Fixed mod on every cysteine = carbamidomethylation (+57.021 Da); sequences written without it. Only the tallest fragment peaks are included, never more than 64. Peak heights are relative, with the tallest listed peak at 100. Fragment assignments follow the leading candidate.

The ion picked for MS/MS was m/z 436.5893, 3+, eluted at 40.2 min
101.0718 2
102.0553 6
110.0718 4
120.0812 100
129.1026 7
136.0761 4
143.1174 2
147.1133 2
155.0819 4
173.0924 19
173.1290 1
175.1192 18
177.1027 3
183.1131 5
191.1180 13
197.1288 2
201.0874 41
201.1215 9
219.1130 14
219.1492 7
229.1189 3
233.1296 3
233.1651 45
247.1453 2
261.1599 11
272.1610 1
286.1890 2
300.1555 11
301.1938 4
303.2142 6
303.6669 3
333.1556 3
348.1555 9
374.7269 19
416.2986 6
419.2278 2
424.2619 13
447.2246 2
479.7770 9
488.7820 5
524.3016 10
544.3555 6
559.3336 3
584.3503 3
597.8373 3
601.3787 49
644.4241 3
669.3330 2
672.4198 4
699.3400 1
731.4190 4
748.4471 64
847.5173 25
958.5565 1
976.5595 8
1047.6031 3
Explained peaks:
ion	m/z
y_1	175.1192
y_2	303.2142
y_3	416.2986
y_4	544.3555
y_5	601.3787
y_5++	301.1938
y_6	748.4471
y_6++	374.7269
y_7	847.5173
y_7++	424.2619
y_8	976.5595
y_8++	488.7820
y_9	1047.6031
y_9++	524.3016
y_10++	597.8373
b_2	261.1599
y_2-NH3	286.1890
y_5-NH3	584.3503
y_6-NH3	731.4190
y_8-H2O	958.5565
y_8-H2O++	479.7770
a_2	233.1651
int(AE-CO)	173.0924
int(FA-CO)	191.1180
int(AE)	201.0874
int(EV-CO)	201.1215
int(FA)	219.1130
int(VF-CO)	219.1492
int(EV)	229.1189
int(VF)	247.1453
int(AEV)	300.1555
int(FGQ)	333.1556
int(FAE)	348.1555
int(FAEV)	447.2246
imm. Q	101.0718
imm. E	102.0553
imm. F	120.0812
Best candidate: LFAEVFGQIKR
ID confidence: 0.99
Next best: none
Mods: none; Theoretical neutral mass: 1306.7398 Da; Precursor error: +4.8 ppm; Cleavages seen: 10 of 10; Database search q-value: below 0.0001; Measured neutral mass: 1306.746 Da

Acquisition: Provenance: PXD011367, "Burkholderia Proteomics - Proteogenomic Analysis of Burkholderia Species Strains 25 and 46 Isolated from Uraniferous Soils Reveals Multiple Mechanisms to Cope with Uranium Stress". The material is from Burkholderia sp. H5.7(2011). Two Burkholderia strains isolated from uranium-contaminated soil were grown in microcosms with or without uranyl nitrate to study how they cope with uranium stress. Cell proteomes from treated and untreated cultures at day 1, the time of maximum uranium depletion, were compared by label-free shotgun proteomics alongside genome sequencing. The sample: strain: SRS-46; genome: SAMN08567954; material: cells; treatment: untreated (no uranium); dose: 0 µM uranium; time: 1 day; medium: 4 M medium with 0.04% yeast extract. Protease used: trypsin. Run on Q Exactive.